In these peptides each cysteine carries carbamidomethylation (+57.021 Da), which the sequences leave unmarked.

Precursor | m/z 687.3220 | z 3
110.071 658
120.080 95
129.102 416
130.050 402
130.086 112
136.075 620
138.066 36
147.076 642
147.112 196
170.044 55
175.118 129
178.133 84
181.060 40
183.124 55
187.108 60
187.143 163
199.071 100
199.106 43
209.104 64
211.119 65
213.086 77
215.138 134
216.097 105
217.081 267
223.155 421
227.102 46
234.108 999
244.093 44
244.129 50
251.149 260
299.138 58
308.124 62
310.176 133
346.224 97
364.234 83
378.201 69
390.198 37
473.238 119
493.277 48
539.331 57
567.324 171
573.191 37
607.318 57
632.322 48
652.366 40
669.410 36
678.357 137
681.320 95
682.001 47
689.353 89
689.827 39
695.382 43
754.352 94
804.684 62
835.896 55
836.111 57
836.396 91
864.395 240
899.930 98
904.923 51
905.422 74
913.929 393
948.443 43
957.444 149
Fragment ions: 110.071 is imm(H), 130.050 is y1-NH3, 136.075 is imm(Y), 147.076 is y1, 187.108 is internal VS, 216.097 is y2-H2O, 217.081 is y2-NH3, 223.155 is a2, 234.108 is y2, 244.093 is internal EN, 244.129 is internal GVS, 251.149 is b2, 346.224 is b3-H2O, 364.234 is b3, 390.198 is y4, 493.277 is b4, 607.318 is b5, 632.322 is b11 2+, 678.357 is b6, 681.320 is precursor-H2O 3+, 689.827 is b12 2+, 754.352 is b13 2+, 864.395 is b15 2+, 904.923 is b16-H2O 2+, 905.422 is b16-H2O 2+ iso1, 913.929 is b16 2+, 948.443 is b17-H2O 2+, 957.444 is b17 2+
Peptide call: HIIENAKQDVDDEYGVSQ (prob. 99%)
Formula: C87H134N24O34
Theoretical neutral mass: 2058.9494 Da
Precursor error: -2.5 ppm
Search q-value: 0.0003
Source protein: SWI/SNF-related matrix-associated actin-dependent regulator of chromatin subfamily A member 4 (SMARCA4, P51532)
Residues: 705-722

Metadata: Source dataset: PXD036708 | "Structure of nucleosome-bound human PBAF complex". Biological source: Homo sapiens. PBAF (expressed in Expi293F cells) mixed 1:1 with acetylated nucleosome plus ADP-BeF3, cross-linked with DSS, acetone precipitated, reduced, alkylated, trypsin digested, C18 desalted; EASY-nLC, Q Exactive DDA, pLink2 analysis. Conditions of this sample: strain: Expi293F; material: purified recombinant PBAF complex bound to acetylated nucleosome; treatment: DSS cross-linking with ADP-BeF3. enzyme=trypsin. Instrument: Q Exactive, HCD.